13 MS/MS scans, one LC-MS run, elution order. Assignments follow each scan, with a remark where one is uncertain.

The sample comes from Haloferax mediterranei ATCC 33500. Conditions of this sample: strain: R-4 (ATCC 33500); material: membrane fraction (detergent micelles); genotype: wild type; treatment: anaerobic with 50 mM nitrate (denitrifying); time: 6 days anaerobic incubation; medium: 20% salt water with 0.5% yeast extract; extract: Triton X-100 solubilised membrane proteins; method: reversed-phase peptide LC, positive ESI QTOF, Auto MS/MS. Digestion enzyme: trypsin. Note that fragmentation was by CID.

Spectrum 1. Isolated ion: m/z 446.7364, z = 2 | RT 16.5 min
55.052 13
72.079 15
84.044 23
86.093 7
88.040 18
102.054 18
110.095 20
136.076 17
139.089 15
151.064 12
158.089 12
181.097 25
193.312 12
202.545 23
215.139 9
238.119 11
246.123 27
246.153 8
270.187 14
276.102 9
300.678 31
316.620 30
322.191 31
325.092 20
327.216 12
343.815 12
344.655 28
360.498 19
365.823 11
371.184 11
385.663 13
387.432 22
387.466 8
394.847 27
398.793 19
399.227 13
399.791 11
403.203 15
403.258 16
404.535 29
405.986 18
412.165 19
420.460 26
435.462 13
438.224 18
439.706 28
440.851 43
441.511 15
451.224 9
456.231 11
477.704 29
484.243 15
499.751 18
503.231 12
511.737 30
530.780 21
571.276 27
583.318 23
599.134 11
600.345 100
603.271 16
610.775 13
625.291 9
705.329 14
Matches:
#1 AVRDEFR [0.75]
#2 something unlisted [0.25]
Labelled peaks:
322.19: y(2)
571.28: b(5)
84.04: imm(E-H2O)
102.05: imm(E)
88.04: imm(D)
438.22: precursor-NH3 2+
72.08: imm(V)
705.33: y(5)-NH3
158.09: y(1)-NH3
327.22: b(3)
451.22: y(3)

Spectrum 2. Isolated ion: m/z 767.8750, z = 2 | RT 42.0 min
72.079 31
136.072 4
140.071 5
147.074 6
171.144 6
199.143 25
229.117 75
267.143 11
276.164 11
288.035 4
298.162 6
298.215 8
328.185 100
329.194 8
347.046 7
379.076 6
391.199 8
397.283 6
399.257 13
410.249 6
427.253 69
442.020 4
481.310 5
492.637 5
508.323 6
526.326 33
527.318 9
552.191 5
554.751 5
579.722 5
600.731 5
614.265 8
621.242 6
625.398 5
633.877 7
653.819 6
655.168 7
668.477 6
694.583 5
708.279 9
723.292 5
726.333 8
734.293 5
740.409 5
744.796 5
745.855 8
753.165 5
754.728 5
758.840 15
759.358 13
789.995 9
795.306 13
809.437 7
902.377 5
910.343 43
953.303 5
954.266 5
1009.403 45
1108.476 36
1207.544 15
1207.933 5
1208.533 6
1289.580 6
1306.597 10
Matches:
#1 VEVVVVDSSDDDTR [0.90]
Labelled peaks:
328.19: b(3)
229.12: b(2)
427.25: b(4)
1009.40: y(9)
910.34: y(8)
1108.48: y(10)
526.33: b(5)
72.08: imm(V)
199.14: internal-VV
1207.54: y(11)
795.31: y(7)
759.36: precursor-NH3 2+
399.26: a(4)
276.16: y(2)
1306.60: y(12)
708.28: y(6)
391.20: y(3)
809.44: b(8)-H2O
653.82: y(12) 2+
397.28: internal-VVVV
621.24: y(5)
1289.58: y(12)-NH3
625.40: b(6)
740.41: b(7)
554.75: y(10) 2+

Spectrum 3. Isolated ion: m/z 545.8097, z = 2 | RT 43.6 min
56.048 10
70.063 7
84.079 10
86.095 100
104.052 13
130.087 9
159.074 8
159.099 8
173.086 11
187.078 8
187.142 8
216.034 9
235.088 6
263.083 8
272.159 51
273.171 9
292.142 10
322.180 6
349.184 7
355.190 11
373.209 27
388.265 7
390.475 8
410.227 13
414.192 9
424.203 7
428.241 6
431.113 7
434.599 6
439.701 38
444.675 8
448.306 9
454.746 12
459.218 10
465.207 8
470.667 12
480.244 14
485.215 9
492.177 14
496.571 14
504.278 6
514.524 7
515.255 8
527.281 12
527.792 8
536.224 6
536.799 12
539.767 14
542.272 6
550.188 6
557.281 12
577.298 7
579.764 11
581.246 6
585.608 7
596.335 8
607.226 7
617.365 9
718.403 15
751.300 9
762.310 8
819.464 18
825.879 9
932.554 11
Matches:
#1 SAITTAASIAGK [0.90]
Labelled peaks:
86.10: imm(L/I)
272.16: b(3)
373.21: b(4)
819.46: y(9)
718.40: y(8)
410.23: y(9) 2+
527.28: b(6)-H2O
536.80: precursor-H2O 2+
932.55: y(10)
617.37: y(7)
130.09: y(1)-NH3
159.07: b(2)

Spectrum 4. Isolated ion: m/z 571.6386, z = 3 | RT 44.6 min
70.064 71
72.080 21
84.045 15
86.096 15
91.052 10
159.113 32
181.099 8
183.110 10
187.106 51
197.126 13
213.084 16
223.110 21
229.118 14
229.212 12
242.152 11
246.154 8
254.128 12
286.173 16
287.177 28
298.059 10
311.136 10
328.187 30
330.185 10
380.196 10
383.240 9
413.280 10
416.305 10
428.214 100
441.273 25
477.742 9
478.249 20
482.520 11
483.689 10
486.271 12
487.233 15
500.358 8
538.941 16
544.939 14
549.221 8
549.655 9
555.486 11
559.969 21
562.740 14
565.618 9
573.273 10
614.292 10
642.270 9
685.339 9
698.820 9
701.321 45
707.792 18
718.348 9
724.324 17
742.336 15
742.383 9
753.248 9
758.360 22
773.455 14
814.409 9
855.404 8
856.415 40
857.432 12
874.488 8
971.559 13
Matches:
#1 ETERPEPTSGELLVR [0.90]
Labelled peaks:
70.06: imm(P)
72.08: imm(V)
724.32: b(6)-H2O
213.08: b(2)-H2O
742.34: b(6)
86.10: imm(L/I)
84.05: imm(E-H2O)
773.46: y(7)
971.56: y(9)
486.27: y(9) 2+
565.62: precursor-H2O 3+
500.36: y(4)
874.49: y(8)

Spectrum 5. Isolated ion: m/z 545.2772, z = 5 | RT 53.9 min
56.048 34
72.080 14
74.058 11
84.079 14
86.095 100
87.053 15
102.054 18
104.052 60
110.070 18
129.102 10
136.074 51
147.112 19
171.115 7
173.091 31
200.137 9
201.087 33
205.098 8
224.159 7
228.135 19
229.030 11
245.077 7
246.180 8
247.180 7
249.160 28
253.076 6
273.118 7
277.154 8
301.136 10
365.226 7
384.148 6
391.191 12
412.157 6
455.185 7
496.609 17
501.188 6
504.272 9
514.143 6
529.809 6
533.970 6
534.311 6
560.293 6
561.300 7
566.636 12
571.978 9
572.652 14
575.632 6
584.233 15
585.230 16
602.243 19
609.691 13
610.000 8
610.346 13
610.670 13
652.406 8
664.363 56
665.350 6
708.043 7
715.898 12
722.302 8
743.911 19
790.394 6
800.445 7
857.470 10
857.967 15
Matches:
#1 AEEGNTMYINIGPHHPATHGVLHVK [0.90]
Labelled peaks:
86.10: imm(L/I)
104.05: imm(M)
136.07: imm(Y)
201.09: b(2)
173.09: a(2)
249.16: internal-YI-CO
228.14: internal-IN
147.11: y(1)
602.24: b(6)
743.91: y(14) 2+
102.05: imm(E)
110.07: imm(H)
584.23: b(6)-H2O
857.97: y(16) 2+ 13C
72.08: imm(V)
857.47: y(16) 2+
129.10: y(1)-H2O
571.98: y(16) 3+
200.14: internal-IN-CO
277.15: internal-YI
246.18: y(2)
652.41: y(6)
365.23: y(3)-H2O
273.12: internal-GNT
800.45: y(15) 2+
501.19: b(5)
529.81: y(10) 2+
533.97: y(15) 3+

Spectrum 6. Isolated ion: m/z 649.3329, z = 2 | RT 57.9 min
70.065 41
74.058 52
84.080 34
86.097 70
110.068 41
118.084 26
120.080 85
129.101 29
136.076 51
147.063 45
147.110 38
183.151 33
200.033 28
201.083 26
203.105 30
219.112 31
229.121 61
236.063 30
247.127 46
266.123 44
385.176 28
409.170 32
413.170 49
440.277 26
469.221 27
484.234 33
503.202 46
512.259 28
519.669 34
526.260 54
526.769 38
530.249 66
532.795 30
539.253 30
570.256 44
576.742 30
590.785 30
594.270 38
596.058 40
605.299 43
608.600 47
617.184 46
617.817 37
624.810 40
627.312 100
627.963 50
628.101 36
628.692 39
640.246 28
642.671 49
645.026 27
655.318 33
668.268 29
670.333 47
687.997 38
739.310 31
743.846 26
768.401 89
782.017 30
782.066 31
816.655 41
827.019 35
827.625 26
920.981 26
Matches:
#1 LFEHQLPDAEV [0.90]
Labelled peaks:
768.40: b(6)
120.08: imm(F)
86.10: imm(L/I)
530.25: y(5)
229.12: y(2)-H2O
526.26: b(9) 2+
247.13: y(2)
70.07: imm(P)
655.32: b(5)
590.79: b(10) 2+
118.08: y(1)

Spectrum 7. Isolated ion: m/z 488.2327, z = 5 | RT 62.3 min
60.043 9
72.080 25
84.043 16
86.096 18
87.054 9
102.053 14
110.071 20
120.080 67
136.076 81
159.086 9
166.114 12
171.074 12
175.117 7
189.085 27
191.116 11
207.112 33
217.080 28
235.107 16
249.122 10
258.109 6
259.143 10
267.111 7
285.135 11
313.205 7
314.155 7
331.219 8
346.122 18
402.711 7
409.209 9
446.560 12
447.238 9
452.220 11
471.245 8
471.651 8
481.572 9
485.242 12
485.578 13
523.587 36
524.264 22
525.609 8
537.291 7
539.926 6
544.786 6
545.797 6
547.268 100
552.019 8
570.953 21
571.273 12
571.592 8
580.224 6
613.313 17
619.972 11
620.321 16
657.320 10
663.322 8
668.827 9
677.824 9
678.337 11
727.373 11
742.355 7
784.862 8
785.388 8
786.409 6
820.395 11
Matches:
#1 AYSEEFAADVEHFHTSVADRR [0.99]
Labelled peaks:
547.27: y(14) 3+
136.08: imm(Y)
120.08: imm(F)
523.59: y(13) 3+
207.11: a(2)
217.08: internal-SE
189.09: internal-TS
72.08: imm(V)
570.95: y(15) 3+
110.07: imm(H)
346.12: internal-SEE
613.31: y(10) 2+
235.11: b(2)
485.58: y(12) 3+ 13C
166.11: y(2) 2+
485.24: y(12) 3+
452.22: y(11) 3+
727.37: y(12) 2+
619.97: y(16) 3+
285.14: internal-HF
820.40: y(14) 2+
259.14: y(4) 2+
60.04: imm(S)
677.82: y(11) 2+
409.21: y(10) 3+
668.83: y(11)-H2O 2+
471.25: y(8) 2+
331.22: y(2)
175.12: y(1)
580.22: b(5)
258.11: internal-AAD
544.79: y(9) 2+
786.41: y(7)-H2O

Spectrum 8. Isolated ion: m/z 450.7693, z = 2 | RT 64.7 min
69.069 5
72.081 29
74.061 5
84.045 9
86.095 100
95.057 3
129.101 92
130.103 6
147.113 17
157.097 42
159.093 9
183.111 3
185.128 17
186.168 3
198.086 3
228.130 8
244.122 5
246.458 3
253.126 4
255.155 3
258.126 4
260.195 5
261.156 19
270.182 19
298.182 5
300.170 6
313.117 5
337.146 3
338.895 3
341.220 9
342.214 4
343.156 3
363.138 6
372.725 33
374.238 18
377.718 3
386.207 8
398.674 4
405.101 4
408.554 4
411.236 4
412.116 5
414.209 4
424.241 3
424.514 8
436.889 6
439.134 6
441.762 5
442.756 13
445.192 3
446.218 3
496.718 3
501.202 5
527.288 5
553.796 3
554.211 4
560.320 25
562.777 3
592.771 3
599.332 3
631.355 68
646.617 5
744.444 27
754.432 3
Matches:
#1 GVIAWLNK [0.99]
Labelled peaks:
86.10: imm(L/I)
129.10: a(2)
631.36: y(5)
157.10: b(2)
372.73: y(6) 2+
72.08: imm(V)
744.44: y(6)
560.32: y(4)
261.16: y(2)
270.18: b(3)
374.24: y(3)
147.11: y(1)
185.13: internal-IA
341.22: b(4)
159.09: imm(W)
130.10: a(2) 13C
300.17: internal-WL
441.76: precursor-H2O 2+
527.29: b(5)
258.13: internal-AW
754.43: b(7)

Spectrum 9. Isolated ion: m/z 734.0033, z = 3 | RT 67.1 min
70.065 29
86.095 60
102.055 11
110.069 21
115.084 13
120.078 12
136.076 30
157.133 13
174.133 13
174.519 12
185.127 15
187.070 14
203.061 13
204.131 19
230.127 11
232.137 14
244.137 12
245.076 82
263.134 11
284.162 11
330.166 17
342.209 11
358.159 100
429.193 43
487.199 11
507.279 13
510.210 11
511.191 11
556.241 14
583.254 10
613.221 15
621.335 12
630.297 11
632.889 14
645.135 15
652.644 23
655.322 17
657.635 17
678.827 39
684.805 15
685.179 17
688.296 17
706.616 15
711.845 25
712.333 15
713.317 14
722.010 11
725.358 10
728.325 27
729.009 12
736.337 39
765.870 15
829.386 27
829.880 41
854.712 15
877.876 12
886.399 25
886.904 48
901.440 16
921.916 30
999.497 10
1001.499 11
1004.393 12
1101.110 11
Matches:
#1 DELANWDPEMVHEETTVGK [0.99]
Labelled peaks:
358.16: b(3)
245.08: b(2)
86.10: imm(L/I)
886.90: y(15) 2+ 13C
429.19: b(4)
829.88: y(14) 2+ 13C
736.34: y(13) 2+
678.83: y(12) 2+
921.92: y(16) 2+
70.07: imm(P)
728.33: precursor-NH3 3+
829.39: y(14) 2+
886.40: y(15) 2+
652.64: y(17) 3+
110.07: imm(H)
204.13: y(2)
330.17: a(3)
185.13: internal-LA
157.13: internal-LA-CO
877.88: y(15)-NH3 2+
630.30: y(11) 2+
102.06: imm(E)
999.50: y(9)

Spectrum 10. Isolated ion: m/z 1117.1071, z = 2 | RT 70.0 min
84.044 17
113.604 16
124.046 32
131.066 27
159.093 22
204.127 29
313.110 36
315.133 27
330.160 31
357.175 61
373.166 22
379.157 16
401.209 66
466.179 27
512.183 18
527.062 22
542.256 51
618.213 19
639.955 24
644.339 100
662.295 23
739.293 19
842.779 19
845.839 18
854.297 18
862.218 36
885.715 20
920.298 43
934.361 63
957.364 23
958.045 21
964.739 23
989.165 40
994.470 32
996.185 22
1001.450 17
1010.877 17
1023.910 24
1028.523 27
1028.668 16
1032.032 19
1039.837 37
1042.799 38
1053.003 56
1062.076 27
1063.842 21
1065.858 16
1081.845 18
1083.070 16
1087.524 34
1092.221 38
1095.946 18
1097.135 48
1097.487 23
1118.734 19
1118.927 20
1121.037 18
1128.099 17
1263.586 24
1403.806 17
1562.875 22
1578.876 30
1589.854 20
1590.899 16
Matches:
#1 VAGENAIPRPVTVVWPQQSGK [0.90]
Labelled peaks:
644.34: y(6)
401.21: y(4)-H2O
357.18: b(4)
542.26: b(6)
1578.88: y(14)
159.09: imm(W)
1589.85: b(15)
84.04: imm(E-H2O)
1403.81: b(14)

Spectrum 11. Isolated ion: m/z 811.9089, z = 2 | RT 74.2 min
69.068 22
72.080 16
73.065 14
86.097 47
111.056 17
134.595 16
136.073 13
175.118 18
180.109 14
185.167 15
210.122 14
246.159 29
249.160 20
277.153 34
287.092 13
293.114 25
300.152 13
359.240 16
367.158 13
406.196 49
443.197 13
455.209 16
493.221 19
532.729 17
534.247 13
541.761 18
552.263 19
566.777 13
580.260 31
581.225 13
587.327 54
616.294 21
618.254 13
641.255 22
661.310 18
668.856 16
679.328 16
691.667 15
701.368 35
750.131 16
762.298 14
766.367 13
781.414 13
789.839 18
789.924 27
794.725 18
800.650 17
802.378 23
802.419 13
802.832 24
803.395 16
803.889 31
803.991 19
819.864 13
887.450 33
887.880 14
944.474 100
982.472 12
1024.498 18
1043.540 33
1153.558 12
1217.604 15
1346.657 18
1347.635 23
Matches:
#1 LYESSVGWNPMLAR [0.99]
Labelled peaks:
944.47: y(8)
587.33: y(5)
406.20: b(3)
86.10: imm(L/I)
701.37: y(6)
277.15: b(2)
1043.54: y(9)
887.45: y(7)
580.26: b(5)
246.16: y(2)
293.11: internal-YE
249.16: a(2)
493.22: b(4)
552.26: a(5)
1346.66: y(12)
175.12: y(1)
661.31: b(6)-H2O
679.33: b(6)
72.08: imm(V)
359.24: y(3)
803.40: precursor-NH3 2+
1217.60: y(11)
136.07: imm(Y)

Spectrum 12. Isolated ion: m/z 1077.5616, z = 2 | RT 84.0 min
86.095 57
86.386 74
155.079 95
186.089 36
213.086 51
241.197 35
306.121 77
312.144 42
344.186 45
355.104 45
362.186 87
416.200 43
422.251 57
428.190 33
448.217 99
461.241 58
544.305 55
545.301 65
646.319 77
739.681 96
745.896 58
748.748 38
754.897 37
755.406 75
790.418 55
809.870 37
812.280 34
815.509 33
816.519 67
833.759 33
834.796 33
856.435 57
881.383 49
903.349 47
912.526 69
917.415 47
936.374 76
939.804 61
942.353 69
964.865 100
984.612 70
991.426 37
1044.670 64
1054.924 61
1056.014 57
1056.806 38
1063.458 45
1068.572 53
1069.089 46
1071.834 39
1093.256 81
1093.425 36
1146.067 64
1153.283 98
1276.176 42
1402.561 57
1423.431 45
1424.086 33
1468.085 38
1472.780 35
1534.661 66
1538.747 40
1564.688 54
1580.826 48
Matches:
#1 VNDFVAHGTPSVDVVETLVR [0.60]
#2 something unlisted [0.40]
Labelled peaks:
646.32: b(6)
912.53: y(8)-H2O
745.90: y(14)-H2O 2+
86.10: imm(L/I)
790.42: y(15) 2+
1068.57: precursor-H2O 2+
754.90: y(14) 2+
815.51: y(7)

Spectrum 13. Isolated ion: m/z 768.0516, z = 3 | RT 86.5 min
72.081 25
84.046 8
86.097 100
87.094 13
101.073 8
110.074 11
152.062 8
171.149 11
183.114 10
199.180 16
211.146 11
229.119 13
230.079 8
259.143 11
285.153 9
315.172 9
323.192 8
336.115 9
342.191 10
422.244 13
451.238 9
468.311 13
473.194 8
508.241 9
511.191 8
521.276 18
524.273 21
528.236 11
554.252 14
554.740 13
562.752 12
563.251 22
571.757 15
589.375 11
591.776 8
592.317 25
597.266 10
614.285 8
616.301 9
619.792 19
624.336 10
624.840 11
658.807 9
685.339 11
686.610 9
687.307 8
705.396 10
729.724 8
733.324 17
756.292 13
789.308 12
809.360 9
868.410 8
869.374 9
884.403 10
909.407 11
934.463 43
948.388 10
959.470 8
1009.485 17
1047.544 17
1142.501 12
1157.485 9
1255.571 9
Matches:
#1 EEFHGVEVQSLLDNIAAFQR [0.90]
Labelled peaks:
86.10: imm(L/I)
934.46: y(8)
592.32: y(5)
72.08: imm(V)
563.25: b(10)-NH3 2+
524.27: y(9) 2+
619.79: b(11)-NH3 2+
521.28: y(4)
1047.54: y(9)
571.76: b(10) 2+
562.75: b(10)-H2O 2+
1142.50: b(10)
909.41: b(8)-H2O
528.24: b(9) 2+
624.84: y(11) 2+ 13C
624.34: y(11) 2+
705.40: y(6)
1255.57: b(11)